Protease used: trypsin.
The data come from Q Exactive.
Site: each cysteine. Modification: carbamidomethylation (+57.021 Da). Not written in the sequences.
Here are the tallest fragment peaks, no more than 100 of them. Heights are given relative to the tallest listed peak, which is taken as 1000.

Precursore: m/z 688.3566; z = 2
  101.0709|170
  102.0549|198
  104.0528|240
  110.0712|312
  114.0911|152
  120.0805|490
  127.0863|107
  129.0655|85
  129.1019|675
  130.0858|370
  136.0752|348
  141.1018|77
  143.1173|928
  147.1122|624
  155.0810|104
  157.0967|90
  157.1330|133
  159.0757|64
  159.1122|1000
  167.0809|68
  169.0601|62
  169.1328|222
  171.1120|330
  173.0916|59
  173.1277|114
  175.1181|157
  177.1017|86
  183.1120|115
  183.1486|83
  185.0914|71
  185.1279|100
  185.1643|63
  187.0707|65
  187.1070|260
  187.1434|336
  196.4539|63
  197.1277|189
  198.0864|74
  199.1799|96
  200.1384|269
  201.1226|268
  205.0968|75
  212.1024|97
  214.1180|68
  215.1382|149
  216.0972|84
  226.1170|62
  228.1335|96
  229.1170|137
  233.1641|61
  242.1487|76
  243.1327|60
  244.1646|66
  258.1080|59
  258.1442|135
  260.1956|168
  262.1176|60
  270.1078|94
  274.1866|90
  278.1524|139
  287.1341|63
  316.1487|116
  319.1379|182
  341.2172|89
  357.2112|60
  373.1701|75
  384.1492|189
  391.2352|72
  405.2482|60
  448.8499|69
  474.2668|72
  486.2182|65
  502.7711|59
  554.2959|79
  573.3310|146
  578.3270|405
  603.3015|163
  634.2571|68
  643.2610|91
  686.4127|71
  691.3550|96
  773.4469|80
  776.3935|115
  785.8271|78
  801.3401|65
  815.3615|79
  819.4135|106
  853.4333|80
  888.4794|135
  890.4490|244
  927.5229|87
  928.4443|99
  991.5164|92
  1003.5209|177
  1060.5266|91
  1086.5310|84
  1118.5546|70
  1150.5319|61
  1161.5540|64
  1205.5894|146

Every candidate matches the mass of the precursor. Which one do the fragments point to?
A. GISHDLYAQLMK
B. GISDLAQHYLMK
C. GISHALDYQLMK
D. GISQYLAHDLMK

B.

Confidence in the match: 99%
Explained peaks:
101.0709  Q immonium
104.0528  M immonium
110.0712  H immonium
129.1019  y1-H2O
130.0858  y1-NH3
136.0752  Y immonium
143.1173  a2
147.1122  y1
171.1120  b2
258.1442  b3
278.1524  y2
316.1487  int. ISD
373.1701  b4
391.2352  y3
554.2959  y4
603.3015  y10²⁺
691.3550  y5
819.4135  y6
890.4490  y7
1118.5546  y9
1205.5894  y10